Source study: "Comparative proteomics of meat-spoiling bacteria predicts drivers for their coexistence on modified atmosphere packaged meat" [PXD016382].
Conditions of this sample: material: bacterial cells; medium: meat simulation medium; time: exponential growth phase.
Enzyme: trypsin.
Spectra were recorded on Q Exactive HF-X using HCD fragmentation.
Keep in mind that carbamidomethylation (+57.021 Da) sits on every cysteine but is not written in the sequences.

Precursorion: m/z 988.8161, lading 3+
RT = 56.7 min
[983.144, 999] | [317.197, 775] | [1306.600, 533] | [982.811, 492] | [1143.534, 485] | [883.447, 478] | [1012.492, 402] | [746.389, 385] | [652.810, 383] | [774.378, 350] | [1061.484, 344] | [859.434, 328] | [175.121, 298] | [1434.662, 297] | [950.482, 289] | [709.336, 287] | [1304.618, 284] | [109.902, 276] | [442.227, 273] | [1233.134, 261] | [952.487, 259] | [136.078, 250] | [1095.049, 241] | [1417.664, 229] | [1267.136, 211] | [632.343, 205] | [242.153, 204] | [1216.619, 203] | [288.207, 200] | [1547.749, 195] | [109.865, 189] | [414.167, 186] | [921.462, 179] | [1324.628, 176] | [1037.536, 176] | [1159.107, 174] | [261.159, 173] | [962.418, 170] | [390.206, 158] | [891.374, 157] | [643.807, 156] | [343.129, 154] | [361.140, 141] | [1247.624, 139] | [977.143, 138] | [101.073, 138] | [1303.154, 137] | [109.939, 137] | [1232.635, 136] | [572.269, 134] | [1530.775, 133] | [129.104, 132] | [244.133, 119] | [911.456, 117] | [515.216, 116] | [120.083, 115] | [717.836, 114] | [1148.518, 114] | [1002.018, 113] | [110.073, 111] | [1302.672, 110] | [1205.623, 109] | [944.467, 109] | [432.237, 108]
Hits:
  DSGTATDKDAVSVGILQYMEHNSLDAAR [99%]
Modifications: none | Chemical formula: C123H198N36O47S | Monoisotopic mass: 2963.3931 Da | Explained intensity: 77% | Bond coverage: 22 of 27 | Taxon: Carnobacterium maltaromaticum | Neutral mass: 2963.426 Da | Order not fixed by the main ion series: D1-S2, G3-T4, S23-D25
Annotation:
101.073 Imm-Q
110.073 Imm-H
136.078 Imm-Y
175.121 y1
242.153 LQ internal
244.133 DK internal
317.197 y3
343.129 b4-H2O
361.140 b4
414.167 b5-H2O
442.227 y8^2
515.216 b6-H2O
572.269 y10^2
632.343 y6
643.807 b14-H2O^2
652.810 b14^2
717.836 y12^2
746.389 y7
774.378 y13^2
859.434 y15^2
883.447 y8
891.374 b9
911.456 b18^2
921.462 y26^3
952.487 y17^2
962.418 b10
982.811 precursor-H2O^3
983.144 precursor-NH3^3
1002.018 y18^2
1012.492 y9
1037.536 y19^2
1061.484 b11
1095.049 y20^2
1143.534 y10
1148.518 b12
1159.107 y21^2
1216.619 y22^2
1267.136 y23^2
1304.618 b14
1306.600 y11
1324.628 b25^2
1434.662 y12
1530.775 b16
1547.749 y13